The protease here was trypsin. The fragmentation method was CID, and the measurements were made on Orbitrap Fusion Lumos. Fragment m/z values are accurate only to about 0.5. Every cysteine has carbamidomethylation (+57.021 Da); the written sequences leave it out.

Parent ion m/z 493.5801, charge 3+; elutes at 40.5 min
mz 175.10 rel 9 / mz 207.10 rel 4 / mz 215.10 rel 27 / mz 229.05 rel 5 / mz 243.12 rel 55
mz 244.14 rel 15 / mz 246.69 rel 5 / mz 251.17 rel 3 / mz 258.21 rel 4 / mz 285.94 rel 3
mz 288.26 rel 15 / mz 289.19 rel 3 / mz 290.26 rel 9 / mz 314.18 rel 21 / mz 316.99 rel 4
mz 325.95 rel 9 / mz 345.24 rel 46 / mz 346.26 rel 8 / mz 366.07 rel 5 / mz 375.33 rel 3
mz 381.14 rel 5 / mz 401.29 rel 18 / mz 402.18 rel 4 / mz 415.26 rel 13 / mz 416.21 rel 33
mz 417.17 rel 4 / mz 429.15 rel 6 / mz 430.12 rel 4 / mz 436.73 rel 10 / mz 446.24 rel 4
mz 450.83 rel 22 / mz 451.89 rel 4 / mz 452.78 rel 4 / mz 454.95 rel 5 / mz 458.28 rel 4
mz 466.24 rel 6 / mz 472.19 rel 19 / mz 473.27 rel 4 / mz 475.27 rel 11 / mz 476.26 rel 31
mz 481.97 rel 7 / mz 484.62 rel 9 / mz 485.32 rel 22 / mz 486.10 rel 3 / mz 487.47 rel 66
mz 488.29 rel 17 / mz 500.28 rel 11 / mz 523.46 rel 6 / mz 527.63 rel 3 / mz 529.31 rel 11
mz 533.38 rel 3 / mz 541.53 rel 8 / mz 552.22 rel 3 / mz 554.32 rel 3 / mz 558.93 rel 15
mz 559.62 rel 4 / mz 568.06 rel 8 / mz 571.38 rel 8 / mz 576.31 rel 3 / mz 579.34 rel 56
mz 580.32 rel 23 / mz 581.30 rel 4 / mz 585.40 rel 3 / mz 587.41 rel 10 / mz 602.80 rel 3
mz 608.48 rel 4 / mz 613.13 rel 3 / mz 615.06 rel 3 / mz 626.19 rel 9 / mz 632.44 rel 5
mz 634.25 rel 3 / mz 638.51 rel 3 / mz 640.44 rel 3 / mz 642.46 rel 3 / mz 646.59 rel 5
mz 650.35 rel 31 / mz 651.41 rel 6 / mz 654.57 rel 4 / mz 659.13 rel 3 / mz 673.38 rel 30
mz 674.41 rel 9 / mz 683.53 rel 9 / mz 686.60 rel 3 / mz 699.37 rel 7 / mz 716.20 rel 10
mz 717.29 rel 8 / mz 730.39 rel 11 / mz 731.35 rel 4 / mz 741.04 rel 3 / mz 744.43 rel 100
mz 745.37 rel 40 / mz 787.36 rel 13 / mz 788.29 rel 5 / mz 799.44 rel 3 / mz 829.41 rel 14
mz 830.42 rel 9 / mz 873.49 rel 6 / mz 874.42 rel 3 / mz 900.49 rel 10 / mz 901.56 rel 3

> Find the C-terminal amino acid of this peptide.
R = arginine.

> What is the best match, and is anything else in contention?
IDDRDDVASFGIR
Match probability: 99%

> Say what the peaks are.
p-18^3+ at 487.47; y5 at 579.34; y3 at 345.24; y6 at 650.35; y5 isotope at 580.32; b8^2+ at 450.83; b9-18^2+ at 485.32; b10-18^2+ at 558.93; y2 at 288.26; b7 at 829.41; b7^2+ at 415.26; y4-17 at 475.27; b6 at 730.39; b4 at 500.28; b8 at 900.49; y5^2+ at 290.26; b7 isotope at 830.42; y6^2+ at 325.95; y1 at 175.10; y12^2+ at 683.53; y6 isotope at 651.41; b2 at 229.05; b6 isotope at 731.35; b8 isotope at 901.56; y7^2+ at 375.33

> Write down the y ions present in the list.
y1, y2, y3, y5, y6, y7 and y12.